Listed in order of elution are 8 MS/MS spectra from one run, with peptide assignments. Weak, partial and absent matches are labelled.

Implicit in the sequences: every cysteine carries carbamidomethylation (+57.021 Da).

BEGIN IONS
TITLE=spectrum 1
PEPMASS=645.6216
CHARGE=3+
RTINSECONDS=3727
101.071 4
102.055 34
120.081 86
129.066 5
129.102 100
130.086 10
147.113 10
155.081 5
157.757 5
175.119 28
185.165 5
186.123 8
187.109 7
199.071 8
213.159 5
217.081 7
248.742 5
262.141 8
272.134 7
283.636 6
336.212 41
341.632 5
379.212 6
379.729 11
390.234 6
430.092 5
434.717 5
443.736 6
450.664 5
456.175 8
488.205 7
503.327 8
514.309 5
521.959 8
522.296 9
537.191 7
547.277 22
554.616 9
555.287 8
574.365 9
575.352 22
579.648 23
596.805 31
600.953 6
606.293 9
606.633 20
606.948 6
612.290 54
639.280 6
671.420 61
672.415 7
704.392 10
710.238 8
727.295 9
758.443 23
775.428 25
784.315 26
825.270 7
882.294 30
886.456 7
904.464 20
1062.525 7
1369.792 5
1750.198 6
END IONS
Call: KS[Phospho]TSMDSGSSESPASLKR
ID confidence: very low
Next best: KSTS[Phospho]MDSGSSESPASLKR [very low]; KSTSMDSGS[Phospho]SESPASLKR [very low]; KSTSMDS[Phospho]GSSESPASLKR [very low]
Interpreted peaks, assuming the first: imm E (102.055); y1 (175.119); y6++ (336.212); y7++ (379.729); y4 (503.327); y5 (574.365); y6 (671.420); y7 (758.443)

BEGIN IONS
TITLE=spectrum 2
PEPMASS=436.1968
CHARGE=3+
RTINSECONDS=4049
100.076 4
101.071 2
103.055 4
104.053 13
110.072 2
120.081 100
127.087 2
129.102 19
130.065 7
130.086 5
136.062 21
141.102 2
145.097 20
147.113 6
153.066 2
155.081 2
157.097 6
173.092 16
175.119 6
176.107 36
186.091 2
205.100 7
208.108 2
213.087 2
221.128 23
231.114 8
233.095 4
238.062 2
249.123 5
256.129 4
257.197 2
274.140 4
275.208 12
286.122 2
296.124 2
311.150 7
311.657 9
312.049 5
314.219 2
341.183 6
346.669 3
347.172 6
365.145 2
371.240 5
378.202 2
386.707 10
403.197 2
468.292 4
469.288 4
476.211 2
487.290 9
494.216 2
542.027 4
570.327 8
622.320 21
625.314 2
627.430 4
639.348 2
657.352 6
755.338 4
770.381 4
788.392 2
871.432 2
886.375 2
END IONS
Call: FTATMST[Phospho]PDKK
ID confidence: high
Next best: FTATMS[Phospho]TPDKK [very low]
PTMs: phosphorylation on T7
Theoretical neutral mass: 1305.5676 Da
Precursor error: +0.7 ppm
Interpreted peaks, assuming the first: imm M (104.053); imm F (120.081); y1-H2O (129.102); y1-NH3 (130.086); int(TA-CO) (145.097); y1 (147.113); int(TA-H2O) (155.081); int(TA) (173.092); int(TM-CO) (205.100); int(PD) (213.087); a2 (221.128); b2-H2O (231.114); int(TM) (233.095); b2 (249.123); int(TAT-H2O) (256.129); y2-H2O (257.197); int(TAT) (274.140); y2 (275.208); int(PDK) (341.183); b4-H2O (403.197); y4 (487.290); y8++ (494.216); y5-H3PO4 (570.327); y6-H3PO4 (657.352); y6 (755.338); y7-H3PO4 (788.392); y7 (886.375)

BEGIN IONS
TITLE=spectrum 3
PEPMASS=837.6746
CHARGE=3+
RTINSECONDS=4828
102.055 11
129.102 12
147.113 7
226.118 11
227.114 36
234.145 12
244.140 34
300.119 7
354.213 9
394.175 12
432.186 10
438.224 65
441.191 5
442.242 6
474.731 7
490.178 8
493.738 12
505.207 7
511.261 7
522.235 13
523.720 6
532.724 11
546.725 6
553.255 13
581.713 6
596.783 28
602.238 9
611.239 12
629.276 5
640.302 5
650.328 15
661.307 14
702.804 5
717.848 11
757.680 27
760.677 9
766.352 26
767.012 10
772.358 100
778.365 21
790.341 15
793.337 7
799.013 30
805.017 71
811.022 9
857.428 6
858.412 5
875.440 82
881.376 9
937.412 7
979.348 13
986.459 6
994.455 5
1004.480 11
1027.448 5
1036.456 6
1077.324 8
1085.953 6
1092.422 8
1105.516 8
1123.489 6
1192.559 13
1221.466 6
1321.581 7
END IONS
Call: SRPTS[Phospho]EGS[Phospho]DIESTEPQKQCSK
ID confidence: high
PTMs: phosphorylation on S5 and phosphorylation on S8
Theoretical neutral mass: 2510.0033 Da
Precursor error: -0.5 ppm
Interpreted peaks: imm E (102.055); y1-H2O (129.102); y1 (147.113); int(PQ) (226.118); b2-NH3 (227.114); y2 (234.145); b2 (244.140); int(PQK) (354.213); y3 (394.175); y7++ (438.224); b4 (442.242); b9-H3PO4++ (490.178); y8-H2O++ (493.738); y4-NH3 (505.207); b5-H3PO4 (511.261); y4 (522.235); b10-H3PO4++ (546.725); y10++ (596.783); b11-H3PO4++ (611.239); b6-H3PO4 (640.302); y5 (650.328); y11++ (661.307); y12++ (717.848); y13-H2O++ (766.352); parent-H3PO4+++ (805.017); y7-H2O (857.428); y7-NH3 (858.412); y7 (875.440); b9-H3PO4 (979.348); y8-H2O (986.459); y8 (1004.480); b9 (1077.324); b10-H3PO4 (1092.422); y9 (1105.516); y10 (1192.559); b11-H3PO4 (1221.466)

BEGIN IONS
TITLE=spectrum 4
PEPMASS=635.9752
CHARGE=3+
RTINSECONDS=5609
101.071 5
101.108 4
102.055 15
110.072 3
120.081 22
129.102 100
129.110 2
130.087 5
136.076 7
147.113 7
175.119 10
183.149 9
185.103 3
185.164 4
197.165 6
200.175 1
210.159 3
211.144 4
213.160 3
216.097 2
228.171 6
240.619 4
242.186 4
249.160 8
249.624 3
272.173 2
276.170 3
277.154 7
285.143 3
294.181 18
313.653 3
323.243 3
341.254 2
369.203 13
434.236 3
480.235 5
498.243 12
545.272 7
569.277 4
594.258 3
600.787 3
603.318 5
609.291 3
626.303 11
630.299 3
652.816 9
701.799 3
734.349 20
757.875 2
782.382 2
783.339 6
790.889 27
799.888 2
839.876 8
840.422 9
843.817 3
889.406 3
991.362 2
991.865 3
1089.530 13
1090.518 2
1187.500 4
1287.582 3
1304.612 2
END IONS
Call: KVIYSQPSARS[Phospho]EGEFK
ID confidence: low
Next best: KVIYSQPS[Phospho]ARSEGEFK [low]
Interpreted peaks, assuming the first: imm Q (101.071); a1 (101.108); imm E (102.055); imm F (120.081); y1-H2O (129.102); y1-NH3 (130.087); imm Y (136.076); y1 (147.113); int(VI-CO) (185.164); a2 (200.175); b2-H2O (210.159); b2-NH3 (211.144); int(VI) (213.160); int(SQ) (216.097); b2 (228.171); y2-H2O (276.170); y2-NH3 (277.154); y2 (294.181); b3-H2O (323.243); b3 (341.254); y10-H3PO4++ (545.272); y10++ (594.258); parent-H3PO4+++ (603.318); y5 (609.291); parent-NH3+++ (630.299); y12-H3PO4++ (652.816); y12++ (701.799); y13-H3PO4++ (734.349); b14-H3PO4++ (757.875); y13++ (783.339); y14-H3PO4++ (790.889); y14++ (839.876); y15-H3PO4++ (840.422); y15++ (889.406); y10-H3PO4 (1089.530); y10 (1187.500); y12-H3PO4 (1304.612)

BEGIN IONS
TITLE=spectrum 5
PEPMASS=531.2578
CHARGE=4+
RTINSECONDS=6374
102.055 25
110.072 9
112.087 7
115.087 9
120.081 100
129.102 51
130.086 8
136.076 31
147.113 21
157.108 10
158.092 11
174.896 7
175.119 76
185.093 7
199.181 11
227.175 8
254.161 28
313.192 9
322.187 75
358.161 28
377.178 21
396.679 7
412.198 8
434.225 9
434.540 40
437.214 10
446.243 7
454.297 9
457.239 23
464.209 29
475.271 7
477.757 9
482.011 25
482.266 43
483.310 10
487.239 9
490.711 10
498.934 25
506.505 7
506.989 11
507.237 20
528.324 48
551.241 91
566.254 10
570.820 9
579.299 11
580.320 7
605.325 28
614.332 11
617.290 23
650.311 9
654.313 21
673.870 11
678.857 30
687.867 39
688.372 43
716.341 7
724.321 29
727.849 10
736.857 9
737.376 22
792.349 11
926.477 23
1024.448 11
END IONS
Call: RPQRKS[Phospho]LYESFVSSSDR
ID confidence: high
PTMs: phosphorylation on S6
Theoretical neutral mass: 2121.0004 Da
Precursor error: +0.8 ppm
Interpreted peaks: imm E (102.055); imm R-NH3 (112.087); imm F (120.081); imm Y (136.076); y1-H2O (157.108); y1-NH3 (158.092); y1 (175.119); b2 (254.161); y3 (377.178); y4 (464.209); y5 (551.241); b9-H3PO4++ (570.820); b10-H3PO4++ (614.332); y6 (650.311); b10-H2O++ (654.313); b11-H3PO4++ (687.867); b11-H3PO4++ isotope (688.372); b11-H2O++ (727.849); b11++ (736.857)

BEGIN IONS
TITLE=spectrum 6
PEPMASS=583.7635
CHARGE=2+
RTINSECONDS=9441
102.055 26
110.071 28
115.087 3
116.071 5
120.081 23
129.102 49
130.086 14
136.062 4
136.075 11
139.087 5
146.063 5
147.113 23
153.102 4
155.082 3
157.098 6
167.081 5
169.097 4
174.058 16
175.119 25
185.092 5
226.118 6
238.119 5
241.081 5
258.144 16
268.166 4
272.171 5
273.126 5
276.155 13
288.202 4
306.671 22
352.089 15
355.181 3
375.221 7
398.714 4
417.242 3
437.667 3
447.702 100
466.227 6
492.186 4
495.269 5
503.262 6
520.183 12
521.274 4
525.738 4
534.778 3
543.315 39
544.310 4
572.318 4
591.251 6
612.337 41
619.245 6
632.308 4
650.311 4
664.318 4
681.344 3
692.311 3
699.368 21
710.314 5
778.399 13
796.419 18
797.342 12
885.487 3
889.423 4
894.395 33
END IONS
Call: [Acetyl]-MVPSS[Phospho]PAVEK
ID confidence: very high
PTMs: acetylation on the N-terminus and phosphorylation on S5
Theoretical neutral mass: 1165.5090 Da
Precursor error: +2.9 ppm
Interpreted peaks: imm E (102.055); y1-H2O (129.102); y1-NH3 (130.086); a1 (146.063); y1 (147.113); int(PS-CO) (157.098); int(PS-H2O) (167.081); int(PA) (169.097); b1 (174.058); int(PS) (185.092); y2-H2O (258.144); int(PAV) (268.166); b2 (273.126); y2 (276.155); y6-H3PO4++ (306.671); int(PSS[Phospho]) (352.089); y3 (375.221); y8-H3PO4++ (398.714); y8++ (447.702); int(PSS[Phospho]PA) (520.183); parent-H3PO4++ (534.778); y5 (543.315); y6-H3PO4 (612.337); int(PSS[Phospho]PAV) (619.245); y7-H3PO4 (699.368); y6 (710.314); y8-H3PO4 (796.419); y7 (797.342); y8 (894.395)

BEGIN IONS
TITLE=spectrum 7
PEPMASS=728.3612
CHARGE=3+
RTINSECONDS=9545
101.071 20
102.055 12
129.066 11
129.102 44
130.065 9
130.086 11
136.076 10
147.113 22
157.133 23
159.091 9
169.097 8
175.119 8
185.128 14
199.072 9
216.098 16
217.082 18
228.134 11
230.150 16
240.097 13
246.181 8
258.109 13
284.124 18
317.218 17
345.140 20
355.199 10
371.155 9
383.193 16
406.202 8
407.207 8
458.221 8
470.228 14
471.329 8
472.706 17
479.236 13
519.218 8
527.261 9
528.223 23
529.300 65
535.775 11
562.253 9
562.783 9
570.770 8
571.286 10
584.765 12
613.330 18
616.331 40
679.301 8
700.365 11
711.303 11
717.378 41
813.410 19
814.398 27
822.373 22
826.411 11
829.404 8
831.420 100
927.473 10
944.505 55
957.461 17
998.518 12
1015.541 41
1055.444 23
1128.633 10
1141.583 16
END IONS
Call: TKS[Phospho]NSLSEQLAINTSPDAVK
ID confidence: low
Next best: TKSNS[Phospho]LSEQLAINTSPDAVK [low]; TKSNSLS[Phospho]EQLAINTSPDAVK [very low]
Interpreted peaks, assuming the first: imm Q (101.071); imm E (102.055); y1-H2O (129.102); y1-NH3 (130.086); y1 (147.113); int(LA-CO) (157.133); int(LA) (185.128); int(SE-H2O) (199.072); int(NT) (216.098); int(SE) (217.082); int(IN) (228.134); b2 (230.150); int(EQ-H2O) (240.097); y2 (246.181); int(EQ) (258.109); int(PDA) (284.124); y3 (317.218); int(SEQ) (345.140); int(SPDA) (371.155); int(PDAV) (383.193); y8-H2O++ (407.207); int(LSEQ) (458.221); b9-H3PO4++ (479.236); b9-H2O++ (519.218); b9++ (528.223); y5 (529.300); b10-H3PO4++ (535.775); b10++ (584.765); b6-H3PO4 (613.330); y6 (616.331); b7-H3PO4 (700.365); b6 (711.303); y7 (717.378); y8-H2O (813.410); y8-NH3 (814.398); b8-H3PO4 (829.404); y8 (831.420); y9-NH3 (927.473); y9 (944.505); b9-H3PO4 (957.461); y10-NH3 (998.518); y10 (1015.541); b9 (1055.444); y11 (1128.633); b11-H3PO4 (1141.583)

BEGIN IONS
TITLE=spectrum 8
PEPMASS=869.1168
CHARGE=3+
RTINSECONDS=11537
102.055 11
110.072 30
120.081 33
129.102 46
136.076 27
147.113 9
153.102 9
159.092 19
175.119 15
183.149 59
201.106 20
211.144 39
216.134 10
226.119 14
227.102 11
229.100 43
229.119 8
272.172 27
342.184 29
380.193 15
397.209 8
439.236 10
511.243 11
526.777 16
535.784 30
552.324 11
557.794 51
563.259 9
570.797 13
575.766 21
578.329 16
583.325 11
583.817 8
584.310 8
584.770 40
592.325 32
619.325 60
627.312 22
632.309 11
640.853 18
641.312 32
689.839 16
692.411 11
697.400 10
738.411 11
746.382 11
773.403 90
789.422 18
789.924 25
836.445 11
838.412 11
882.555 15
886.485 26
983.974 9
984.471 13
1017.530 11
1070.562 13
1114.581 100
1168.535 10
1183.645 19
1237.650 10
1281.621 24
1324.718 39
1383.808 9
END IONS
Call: SKLS[Phospho]RQSATEIPLPMLPLADTEK
ID confidence: low
Next best: SKLSRQS[Phospho]ATEIPLPMLPLADTEK [very low]; S[Phospho]KLSRQSATEIPLPMLPLADTEK [very low]
Interpreted peaks, assuming the first: imm E (102.055); y1-H2O (129.102); y1 (147.113); int(IP-CO) (183.149); int(PM-CO) (201.106); int(IP) (211.144); b2 (216.134); int(PM) (229.100); int(LPM) (342.184); int(PLAD) (397.209); int(PLPM) (439.236); b9-H2O++ (511.243); b10-H3PO4++ (535.784); int(PLPML) (552.324); y10++ (557.794); b10-H2O++ (575.766); b10++ (584.770); b11-H3PO4++ (592.325); b11-H2O++ (632.309); b12-H3PO4++ (640.853); b11++ (641.312); b12++ (689.839); b13-H3PO4++ (697.400); b13++ (746.382); y7 (773.403); y8 (886.485); y9 (1017.530); b10-H3PO4 (1070.562); y10 (1114.581); b10 (1168.535); b11-H3PO4 (1183.645); b11 (1281.621); y12 (1324.718)

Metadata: The sample was prepared from Homo sapiens. Sample details: health: multiple myeloma; strain: MM.1S; extract: phosphopeptide enrichment (Fe3+-IMAC). Peptides were produced with trypsin as the protease. Acquisition: HCD on Q Exactive Plus.